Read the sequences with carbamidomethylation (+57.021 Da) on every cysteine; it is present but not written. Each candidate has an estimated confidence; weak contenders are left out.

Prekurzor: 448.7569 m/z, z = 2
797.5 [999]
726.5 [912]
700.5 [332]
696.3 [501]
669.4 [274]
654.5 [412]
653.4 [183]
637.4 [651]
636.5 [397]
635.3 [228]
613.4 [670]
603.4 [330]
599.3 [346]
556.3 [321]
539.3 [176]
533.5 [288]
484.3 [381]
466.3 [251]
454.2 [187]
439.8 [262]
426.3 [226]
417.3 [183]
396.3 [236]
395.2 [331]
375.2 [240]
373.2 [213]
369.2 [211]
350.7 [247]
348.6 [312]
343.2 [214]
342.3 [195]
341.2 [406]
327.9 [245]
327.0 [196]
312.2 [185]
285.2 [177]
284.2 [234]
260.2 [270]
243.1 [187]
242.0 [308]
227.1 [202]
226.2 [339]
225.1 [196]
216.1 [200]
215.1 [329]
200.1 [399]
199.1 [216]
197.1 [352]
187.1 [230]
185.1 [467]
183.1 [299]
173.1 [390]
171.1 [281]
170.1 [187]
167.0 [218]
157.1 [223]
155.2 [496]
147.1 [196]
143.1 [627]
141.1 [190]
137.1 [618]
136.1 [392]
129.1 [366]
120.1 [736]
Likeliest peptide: VALGNTWK(+8.01) (confidence 99%)
Mods: a heavy SILAC label on K8
Calculated monoisotopic mass: 895.5007 Da
Bonds covered: 5 of 7
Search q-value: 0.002
Order not shown by the fragments: N5-W7
Labelled peaks:
143.1	a2
155.2	y1
171.1	b2
284.2	b3
341.2	y2 or b4
439.8	precursor-H2O^2
539.3	b6-NH3 or y4-NH3
556.3	y4
613.4	y5
726.5	y6
797.5	y7

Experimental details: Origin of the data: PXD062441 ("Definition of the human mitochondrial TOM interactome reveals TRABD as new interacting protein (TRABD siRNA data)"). Species sampled: Homo sapiens. Sample conditions: strain: HEK293 Flp-In T-REx; material: whole cell lysate; medium: SILAC DMEM high glucose with 10% dialyzed FBS; time: 72 h after siRNA transfection; silac mix: TRABD siRNA versus non-targeting siRNA. The proteins had been digested by trypsin. Fragmentation: HCD; instrument: Orbitrap Ascend. Fragment tolerance: 0.5 m/z.